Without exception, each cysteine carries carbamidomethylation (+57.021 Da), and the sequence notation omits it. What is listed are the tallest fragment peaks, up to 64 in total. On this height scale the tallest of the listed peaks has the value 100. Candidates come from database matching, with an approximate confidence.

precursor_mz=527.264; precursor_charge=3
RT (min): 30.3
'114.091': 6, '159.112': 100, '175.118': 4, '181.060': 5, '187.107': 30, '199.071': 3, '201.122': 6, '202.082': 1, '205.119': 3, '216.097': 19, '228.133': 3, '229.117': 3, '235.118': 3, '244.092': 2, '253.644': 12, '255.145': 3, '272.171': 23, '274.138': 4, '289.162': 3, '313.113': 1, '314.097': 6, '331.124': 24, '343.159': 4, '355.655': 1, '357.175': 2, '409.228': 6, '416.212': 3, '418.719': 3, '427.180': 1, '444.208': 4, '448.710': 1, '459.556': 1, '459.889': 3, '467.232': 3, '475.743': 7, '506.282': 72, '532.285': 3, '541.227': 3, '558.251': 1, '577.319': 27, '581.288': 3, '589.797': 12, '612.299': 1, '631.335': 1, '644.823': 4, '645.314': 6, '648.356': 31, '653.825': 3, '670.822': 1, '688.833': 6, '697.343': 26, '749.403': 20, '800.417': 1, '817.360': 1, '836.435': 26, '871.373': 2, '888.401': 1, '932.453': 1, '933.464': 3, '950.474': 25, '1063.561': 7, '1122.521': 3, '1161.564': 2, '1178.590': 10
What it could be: {"SVSQDLNSTAAPHPR": "99%"}
Modifications: none; Chemical formula: C65H106N22O24; Theoretical neutral mass: 1578.7750 Da; Matched intensity: 92%; Backbone bonds with an ion: 13 of 14; Protein's organism: Homo sapiens; Observed mass: 1578.770 Da
Fragment annotation: 159.112 = a2, 175.118 = y1, 187.107 = b2, 201.122 = int DL-CO, 202.082 = int NS, 205.119 = y3^2, 216.097 = int SQ, 228.133 = int LN, 229.117 = int DL, 235.118 = int PH, 244.092 = int QD, 253.644 = y4^2, 255.145 = y2-NH3, 272.171 = y2, 274.138 = b3, 289.162 = y5^2, 313.113 = int SQD-H2O, 331.124 = int SQD, 343.159 = int DLN, 357.175 = int QDL, 409.228 = y3, 416.212 = int LNST, 418.719 = y8^2, 444.208 = int SQDL, 467.232 = y9-NH3^2, 475.743 = y9^2, 506.282 = y4, 532.285 = y10^2, 577.319 = y5, 581.288 = y11-NH3^2, 589.797 = y11^2, 612.299 = b6-H2O, 631.335 = y6-NH3, 644.823 = y12-H2O^2, 645.314 = y12-NH3^2, 648.356 = y6, 653.825 = y12^2, 688.833 = y13-NH3^2, 697.343 = y13^2, 749.403 = y7, 836.435 = y8, 950.474 = y9, 1063.561 = y10, 1161.564 = y11-NH3, 1178.590 = y11

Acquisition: Taxonomy: Homo sapiens. The fragmentation method was HCD.